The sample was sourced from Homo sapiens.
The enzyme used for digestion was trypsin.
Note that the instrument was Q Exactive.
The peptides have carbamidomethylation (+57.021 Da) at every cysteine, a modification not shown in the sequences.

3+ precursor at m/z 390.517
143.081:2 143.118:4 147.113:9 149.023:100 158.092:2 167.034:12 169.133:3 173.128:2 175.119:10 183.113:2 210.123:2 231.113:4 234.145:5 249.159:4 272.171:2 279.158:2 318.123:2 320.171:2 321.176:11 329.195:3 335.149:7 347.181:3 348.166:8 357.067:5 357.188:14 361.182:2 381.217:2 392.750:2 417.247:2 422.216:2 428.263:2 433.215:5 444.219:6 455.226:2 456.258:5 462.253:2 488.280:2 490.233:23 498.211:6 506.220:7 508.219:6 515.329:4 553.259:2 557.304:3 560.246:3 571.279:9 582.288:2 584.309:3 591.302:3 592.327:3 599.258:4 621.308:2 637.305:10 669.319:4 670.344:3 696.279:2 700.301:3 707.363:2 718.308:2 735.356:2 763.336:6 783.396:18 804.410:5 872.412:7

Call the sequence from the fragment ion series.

The precursor is at m/z 390.517, its charge is 3+, and its neutral mass is 1168.529 Da.

y ladder from the C-terminus, baseline water + proton = 19.018:
y1 175.119: +156.101 = R
y2 335.149: +160.030 = C(+57.02)
y3 498.211: +163.062 = Y
y4 599.258: +101.047 = T
MH+ - last y ion: 570.28 = an unassigned stretch

b ions: N-terminus first, starting mass one proton (1.007):
b? 357.188: +356.181 = an unassigned stretch
b? 456.258: +99.070 = V
b? 571.279: +115.021 = D

That gives (356.181 Da)VDTYCR; these steps do not settle the rest.

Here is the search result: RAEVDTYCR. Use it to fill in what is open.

- RAE: calculated 356.181, observed 356.181
Total: 1168.530 Da calculated, 1168.529 Da from the precursor.

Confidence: 0.99
Peak annotations: 175.119 [y1], 335.149 [y2], 498.211 [y3], 599.258 [y4], 357.188 [b3], 456.258 [b4], 571.279 [b5], 158.092 [y1-NH3], 318.123 [y2-NH3], 696.279 [y5-H2O], 329.195 [a3], 428.263 [a4]